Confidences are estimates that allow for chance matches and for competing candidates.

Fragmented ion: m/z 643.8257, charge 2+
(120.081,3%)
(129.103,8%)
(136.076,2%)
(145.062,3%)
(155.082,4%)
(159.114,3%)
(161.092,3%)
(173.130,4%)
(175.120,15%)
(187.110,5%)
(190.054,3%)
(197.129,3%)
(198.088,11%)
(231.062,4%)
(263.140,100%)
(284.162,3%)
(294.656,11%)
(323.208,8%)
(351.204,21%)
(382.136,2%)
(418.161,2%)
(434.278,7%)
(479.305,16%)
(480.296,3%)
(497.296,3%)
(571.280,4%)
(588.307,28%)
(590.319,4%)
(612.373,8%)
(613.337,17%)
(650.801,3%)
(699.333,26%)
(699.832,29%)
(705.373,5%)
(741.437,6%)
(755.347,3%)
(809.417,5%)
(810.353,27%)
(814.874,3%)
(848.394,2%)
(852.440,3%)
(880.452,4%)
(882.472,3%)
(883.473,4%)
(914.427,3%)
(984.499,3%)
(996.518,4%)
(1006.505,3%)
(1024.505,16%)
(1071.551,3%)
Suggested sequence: GSASDQKPGPVPF
ID confidence: 99%
PTMs: none | Molecular formula: C57H87N15O19 | Precursor mass error: +5.1 ppm | Share of listed intensity explained: 42% | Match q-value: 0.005 | Neutral mass: 1285.637 Da | Peptide ends: one end was not made by the enzyme
Assignments:
(120.081,3%) (imm(F))
(129.103,8%) (n/a)
(136.076,2%) (n/a)
(145.062,3%) (b2+)
(155.082,4%) (n/a)
(159.114,3%) (n/a)
(161.092,3%) (n/a)
(173.130,4%) (n/a)
(175.120,15%) (n/a)
(187.110,5%) (n/a)
(190.054,3%) (n/a)
(197.129,3%) (n/a)
(198.088,11%) (b3-H2O+)
(231.062,4%) (n/a)
(263.140,100%) (y2+)
(284.162,3%) (n/a)
(294.656,11%) (n/a)
(323.208,8%) (n/a)
(351.204,21%) (int PGPV)
(382.136,2%) (n/a)
(418.161,2%) (b5+)
(434.278,7%) (n/a)
(479.305,16%) (n/a)
(480.296,3%) (n/a)
(497.296,3%) (n/a)
(571.280,4%) (n/a)
(588.307,28%) (n/a)
(590.319,4%) (n/a)
(612.373,8%) (n/a)
(613.337,17%) (y6+)
(650.801,3%) (n/a)
(699.333,26%) (n/a)
(699.832,29%) (n/a)
(705.373,5%) (n/a)
(741.437,6%) (y7+)
(755.347,3%) (n/a)
(809.417,5%) (n/a)
(810.353,27%) (n/a)
(814.874,3%) (n/a)
(848.394,2%) (n/a)
(852.440,3%) (n/a)
(880.452,4%) (n/a)
(882.472,3%) (n/a)
(883.473,4%) (n/a)
(914.427,3%) (n/a)
(984.499,3%) (y9+)
(996.518,4%) (a11+)
(1006.505,3%) (b11-H2O+)
(1024.505,16%) (b11+)
(1071.551,3%) (y10+)

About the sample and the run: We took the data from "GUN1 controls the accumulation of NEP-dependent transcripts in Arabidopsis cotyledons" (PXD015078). organism=Arabidopsis thaliana. Sample details: strain: Col-0; genotype: wild type; material: seedlings (cotyledons); treatment: none (no lincomycin); time: 6 days after sowing; extract: soluble protein fraction. Protease used: trypsin. The spectra were recorded on Q Exactive.